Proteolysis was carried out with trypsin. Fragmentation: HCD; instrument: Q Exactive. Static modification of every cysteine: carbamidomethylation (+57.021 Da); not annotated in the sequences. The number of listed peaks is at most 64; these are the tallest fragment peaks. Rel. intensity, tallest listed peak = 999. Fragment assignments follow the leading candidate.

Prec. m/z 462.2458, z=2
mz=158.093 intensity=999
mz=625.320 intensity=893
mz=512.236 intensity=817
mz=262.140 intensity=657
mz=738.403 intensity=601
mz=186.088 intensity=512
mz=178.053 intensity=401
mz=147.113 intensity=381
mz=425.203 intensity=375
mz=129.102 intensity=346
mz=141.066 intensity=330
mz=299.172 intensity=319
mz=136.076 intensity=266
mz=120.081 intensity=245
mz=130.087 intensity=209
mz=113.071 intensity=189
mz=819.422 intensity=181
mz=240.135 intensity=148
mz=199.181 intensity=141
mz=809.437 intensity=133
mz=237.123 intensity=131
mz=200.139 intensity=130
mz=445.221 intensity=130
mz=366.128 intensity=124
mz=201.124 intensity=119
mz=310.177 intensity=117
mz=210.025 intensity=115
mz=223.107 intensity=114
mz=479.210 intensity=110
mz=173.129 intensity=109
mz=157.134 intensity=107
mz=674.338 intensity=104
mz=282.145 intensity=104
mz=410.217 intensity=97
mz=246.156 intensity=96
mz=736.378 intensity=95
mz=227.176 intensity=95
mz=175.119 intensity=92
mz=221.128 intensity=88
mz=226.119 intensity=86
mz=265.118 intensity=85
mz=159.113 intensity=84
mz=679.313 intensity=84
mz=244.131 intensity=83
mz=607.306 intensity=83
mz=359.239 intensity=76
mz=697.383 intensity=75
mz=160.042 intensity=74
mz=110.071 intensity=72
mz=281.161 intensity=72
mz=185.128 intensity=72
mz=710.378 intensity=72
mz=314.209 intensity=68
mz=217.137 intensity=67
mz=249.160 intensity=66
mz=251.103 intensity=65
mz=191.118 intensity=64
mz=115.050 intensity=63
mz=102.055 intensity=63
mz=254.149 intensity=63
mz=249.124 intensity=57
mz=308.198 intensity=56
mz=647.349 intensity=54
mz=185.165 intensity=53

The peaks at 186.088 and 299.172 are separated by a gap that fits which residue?
Spacing 113.084 -> leucine or isoleucine (L/I), residue mass 113.084.

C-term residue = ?
The residue is lysine (K).

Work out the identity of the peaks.
ion	m/z
y1-H2O	129.102
y1-NH3	130.087
immonium Y	136.076
y1	147.113
internal AL-CO	157.134
a2	158.093
internal LS-CO	173.129
internal AL	185.128
b2	186.088
internal LL-CO	199.181
internal LS	201.124
internal SY-CO	223.107
internal LL	227.176
y2-H2O	244.131
internal SY	251.103
y2	262.140
b3-H2O	281.161
b3-NH3	282.145
b3	299.172
internal LLS	314.209
internal SYD	366.128
y3	425.203
internal LSYD	479.210
y4	512.236
y5-H2O	607.306
y5	625.320
y6	738.403
y7	809.437

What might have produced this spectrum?
NALLSYDK (confident, 99%)